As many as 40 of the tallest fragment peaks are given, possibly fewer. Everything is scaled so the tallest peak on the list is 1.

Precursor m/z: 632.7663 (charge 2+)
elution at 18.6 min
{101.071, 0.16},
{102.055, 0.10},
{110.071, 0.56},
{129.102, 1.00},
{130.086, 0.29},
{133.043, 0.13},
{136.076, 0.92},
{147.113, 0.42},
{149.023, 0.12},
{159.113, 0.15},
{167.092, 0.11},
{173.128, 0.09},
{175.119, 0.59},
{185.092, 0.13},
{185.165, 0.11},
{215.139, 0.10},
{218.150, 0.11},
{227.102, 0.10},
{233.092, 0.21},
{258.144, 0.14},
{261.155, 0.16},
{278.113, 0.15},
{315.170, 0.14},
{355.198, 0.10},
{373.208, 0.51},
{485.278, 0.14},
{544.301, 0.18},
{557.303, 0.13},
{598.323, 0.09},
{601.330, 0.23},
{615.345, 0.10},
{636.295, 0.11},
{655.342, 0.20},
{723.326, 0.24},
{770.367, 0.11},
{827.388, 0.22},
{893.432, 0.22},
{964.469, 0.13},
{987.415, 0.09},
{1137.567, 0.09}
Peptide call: YNC[Carbamidomethyl]GN[Deamidated]GGPAPEK
Estimated probability: 99%
Modifications: carbamidomethylation on C3 and deamidation on N5
Formula: C52H77N15O20S
Calculated monoisotopic mass: 1263.5190 Da
Precursor mass error: -0.8 ppm
Explained intensity: 51%
Protein match: phosphoglucomutase (alpha-D-glucose-1,6-bisphosphate-dependent) (A0A5K4FE41)
Measured neutral mass: 1263.518 Da
Residues whose order the peaks leave open: Y1-N2, G7-A9, P10-E11
Assignments:
ion	m/z
imm. E	102.055
y1-H2O	129.102
y1-NH3	130.086
imm. C(cam)	133.043
imm. Y	136.076
y1	147.113
y2-H2O	258.144
b2	278.113
y3-H2O	355.198
y3	373.208
y6	598.323
y7	655.342
y8	770.367
y9	827.388
y10	987.415

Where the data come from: Species of origin: Schistosoma mansoni. Sample conditions: material: male posterior third (back end); time: adult, 45 days after mouse infection; sex: male. Protease used: trypsin.